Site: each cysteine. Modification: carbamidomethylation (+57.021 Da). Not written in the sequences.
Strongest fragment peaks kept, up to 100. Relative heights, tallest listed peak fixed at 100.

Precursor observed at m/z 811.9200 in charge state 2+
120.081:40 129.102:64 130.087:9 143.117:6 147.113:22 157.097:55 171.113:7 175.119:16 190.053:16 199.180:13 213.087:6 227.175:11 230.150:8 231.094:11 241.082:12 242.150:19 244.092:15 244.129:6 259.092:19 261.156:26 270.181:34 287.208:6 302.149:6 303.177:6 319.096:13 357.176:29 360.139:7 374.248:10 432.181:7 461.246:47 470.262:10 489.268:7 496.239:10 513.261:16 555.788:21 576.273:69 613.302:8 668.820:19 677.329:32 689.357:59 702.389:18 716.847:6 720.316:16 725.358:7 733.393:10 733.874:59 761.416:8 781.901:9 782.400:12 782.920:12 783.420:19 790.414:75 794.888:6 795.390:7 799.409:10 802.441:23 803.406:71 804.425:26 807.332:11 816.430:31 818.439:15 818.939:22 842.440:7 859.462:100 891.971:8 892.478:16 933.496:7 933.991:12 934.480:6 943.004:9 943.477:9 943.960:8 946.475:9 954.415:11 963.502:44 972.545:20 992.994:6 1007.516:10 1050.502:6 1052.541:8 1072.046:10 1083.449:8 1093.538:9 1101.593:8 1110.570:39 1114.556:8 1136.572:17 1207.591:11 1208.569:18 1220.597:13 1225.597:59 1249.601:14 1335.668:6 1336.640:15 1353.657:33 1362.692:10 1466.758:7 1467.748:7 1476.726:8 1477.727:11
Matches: {"(+43.01)-LLQDFFNGRDLNK": 0.85}
Mods: carbamylation on the N-terminus | Formula: C72H111N21O22 | Precursor error: +2.6 ppm | Backbone bonds with an ion: 11 of 12 | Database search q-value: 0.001 | Species: Homo sapiens | Order not fixed by the main ion series: G8-R9
Peak annotations: 120.081 (immonium F), 129.102 (a1), 130.087 (y1-NH3), 147.113 (y1), 157.097 (b1), 242.150 (internal LQ), 244.092 (internal QD), 244.129 (y2-NH3), 261.156 (y2), 270.181 (b2), 357.176 (internal LQD), 489.268 (y4), 496.239 (b4-NH3), 555.788 (y9++), 613.302 (y10++), 668.820 (y11-NH3++), 677.329 (y11++), 702.389 (y6), 725.358 (y12-NH3++), 733.874 (y12++), 799.409 (y7-NH3), 803.406 (prec-NH3++), 816.430 (y7), 946.475 (y8-NH3), 963.502 (y8), 1093.538 (y9-NH3), 1110.570 (y9), 1207.591 (y10-H2O), 1208.569 (y10-NH3), 1225.597 (y10), 1249.601 (b10), 1336.640 (y11-NH3), 1353.657 (y11), 1362.692 (b11), 1476.726 (b12), 1477.727 (b12 isotope)

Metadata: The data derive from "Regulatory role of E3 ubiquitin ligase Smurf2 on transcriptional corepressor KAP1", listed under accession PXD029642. organism=Homo sapiens. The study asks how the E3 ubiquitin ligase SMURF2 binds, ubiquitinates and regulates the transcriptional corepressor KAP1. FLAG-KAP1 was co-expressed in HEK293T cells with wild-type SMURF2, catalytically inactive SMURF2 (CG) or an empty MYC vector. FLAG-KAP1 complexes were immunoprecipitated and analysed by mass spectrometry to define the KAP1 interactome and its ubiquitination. Protease for the digest: trypsin. The spectra come from Q Exactive, and fragmentation was by HCD.